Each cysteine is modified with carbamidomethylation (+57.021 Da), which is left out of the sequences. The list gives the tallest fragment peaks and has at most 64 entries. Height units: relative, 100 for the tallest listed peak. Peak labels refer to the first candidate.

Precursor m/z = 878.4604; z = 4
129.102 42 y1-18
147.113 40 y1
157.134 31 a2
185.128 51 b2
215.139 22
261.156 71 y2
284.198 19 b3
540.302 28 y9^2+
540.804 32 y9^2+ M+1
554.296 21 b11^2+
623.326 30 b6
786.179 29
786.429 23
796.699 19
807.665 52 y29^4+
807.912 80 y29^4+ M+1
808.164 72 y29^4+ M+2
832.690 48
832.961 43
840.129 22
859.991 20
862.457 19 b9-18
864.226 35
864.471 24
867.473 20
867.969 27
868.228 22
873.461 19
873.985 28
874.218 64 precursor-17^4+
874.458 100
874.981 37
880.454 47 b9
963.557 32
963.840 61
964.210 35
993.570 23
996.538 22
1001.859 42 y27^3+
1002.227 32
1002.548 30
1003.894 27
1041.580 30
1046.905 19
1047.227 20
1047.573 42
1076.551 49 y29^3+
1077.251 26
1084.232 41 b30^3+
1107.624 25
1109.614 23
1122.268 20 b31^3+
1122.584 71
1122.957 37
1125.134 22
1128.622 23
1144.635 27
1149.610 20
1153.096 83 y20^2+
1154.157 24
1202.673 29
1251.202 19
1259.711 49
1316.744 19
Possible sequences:
#1 ALVSHN[Deamidated]GSLINVGSLLQRAEQQDSGRLYLENK [0.90]
Modifications: deamidation on N6; Formula: C150H248N46O51; Calculated monoisotopic mass: 3509.8227 Da; Taxon: Homo sapiens; Observed mass: 3509.812 Da

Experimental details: The sample was sourced from Homo sapiens. The proteins were cleaved with trypsin. The experiment used HCD for fragmentation.